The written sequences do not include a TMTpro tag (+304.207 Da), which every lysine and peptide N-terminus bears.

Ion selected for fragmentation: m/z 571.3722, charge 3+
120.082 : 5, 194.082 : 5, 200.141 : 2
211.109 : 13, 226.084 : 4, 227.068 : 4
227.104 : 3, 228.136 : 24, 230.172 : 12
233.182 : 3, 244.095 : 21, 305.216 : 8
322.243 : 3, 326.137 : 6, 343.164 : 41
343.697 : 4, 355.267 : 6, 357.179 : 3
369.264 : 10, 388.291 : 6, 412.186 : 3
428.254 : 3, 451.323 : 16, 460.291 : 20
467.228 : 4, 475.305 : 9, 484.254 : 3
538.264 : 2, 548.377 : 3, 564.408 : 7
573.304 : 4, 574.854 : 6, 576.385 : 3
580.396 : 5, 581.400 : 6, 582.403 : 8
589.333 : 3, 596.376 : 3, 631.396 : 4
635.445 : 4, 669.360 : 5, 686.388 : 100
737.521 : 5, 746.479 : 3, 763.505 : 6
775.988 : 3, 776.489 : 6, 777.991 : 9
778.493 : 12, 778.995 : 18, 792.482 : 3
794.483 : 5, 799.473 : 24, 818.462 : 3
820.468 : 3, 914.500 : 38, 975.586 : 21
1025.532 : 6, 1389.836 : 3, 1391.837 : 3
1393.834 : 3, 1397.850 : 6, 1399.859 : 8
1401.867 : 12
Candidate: KPDQAIK
Assignment confidence: 0.98
Close rivals: none in contention
Modifications: only the fixed ones
Formula: C59[13C]21H137N13[15N]6O20
Explained intensity: 16%
Backbone bonds with an ion: 5 of 6
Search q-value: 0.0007
From protein: Acylamino-acid-releasing enzyme (Apeh, Q8R146)
Residues: 196-202
Precursor neutral mass: 1711.095 Da
Peak labels:
ion	m/z
y1	451.323
y2	564.408
y3	635.445
y4	763.505
y6	975.586
b1	737.521
b1²⁺	369.264
b3²⁺	475.305
b5²⁺	574.854
b6²⁺	631.396
y4-NH3	746.479
cleaved tag	305.216

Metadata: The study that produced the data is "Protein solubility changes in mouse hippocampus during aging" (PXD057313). In terms of species, the sample is from Mus musculus. Experimental condition: run type: fraction series; material: hippocampus; fraction: 8. Protease used: trypsin. Instrument = Orbitrap Exploris 480; fragmentation = HCD.